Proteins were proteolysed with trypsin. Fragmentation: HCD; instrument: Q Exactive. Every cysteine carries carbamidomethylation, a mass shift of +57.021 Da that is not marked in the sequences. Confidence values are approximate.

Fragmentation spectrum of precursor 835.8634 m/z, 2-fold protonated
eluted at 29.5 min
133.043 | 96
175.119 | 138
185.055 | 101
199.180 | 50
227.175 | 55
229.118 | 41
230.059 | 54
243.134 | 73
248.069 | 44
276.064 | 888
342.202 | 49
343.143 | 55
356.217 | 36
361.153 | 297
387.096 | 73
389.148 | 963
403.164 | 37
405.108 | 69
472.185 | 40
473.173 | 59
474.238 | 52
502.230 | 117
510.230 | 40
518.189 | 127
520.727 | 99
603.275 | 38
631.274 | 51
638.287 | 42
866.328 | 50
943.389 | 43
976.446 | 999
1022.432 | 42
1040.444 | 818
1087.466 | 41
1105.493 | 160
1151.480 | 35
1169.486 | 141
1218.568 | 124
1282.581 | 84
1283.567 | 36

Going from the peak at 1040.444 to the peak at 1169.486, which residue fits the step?
Between the peaks lies a gap of 129.042, matching glutamate (E), for which the residue mass is 129.043.

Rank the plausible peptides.
CDILEPGTM(ox)QGYDR (99%)

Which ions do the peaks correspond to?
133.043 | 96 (a(1))
175.119 | 138 (y(1))
185.055 | 101 (n/a)
199.180 | 50 (int. IL-CO)
227.175 | 55 (int. IL)
229.118 | 41 (int. DI)
230.059 | 54 (n/a)
243.134 | 73 (int. LE)
248.069 | 44 (a(2))
276.064 | 888 (b(2))
342.202 | 49 (int. DIL)
343.143 | 55 (n/a)
356.217 | 36 (int. ILE)
361.153 | 297 (a(3))
387.096 | 73 (n/a)
389.148 | 963 (b(3))
403.164 | 37 (int. PGTM(ox))
405.108 | 69 (n/a)
472.185 | 40 (n/a)
473.173 | 59 (n/a)
474.238 | 52 (a(4))
502.230 | 117 (b(4))
510.230 | 40 (y(4))
518.189 | 127 (n/a)
520.727 | 99 (y(9)^2)
603.275 | 38 (a(5))
631.274 | 51 (b(5))
638.287 | 42 (y(5))
866.328 | 50 (n/a)
943.389 | 43 (y(8))
976.446 | 999 (y(9)-CH4SO)
1022.432 | 42 (y(9)-H2O)
1040.444 | 818 (y(9))
1087.466 | 41 (n/a)
1105.493 | 160 (y(10)-CH4SO)
1151.480 | 35 (y(10)-H2O)
1169.486 | 141 (y(10))
1218.568 | 124 (y(11)-CH4SO)
1282.581 | 84 (y(11))
1283.567 | 36 (n/a)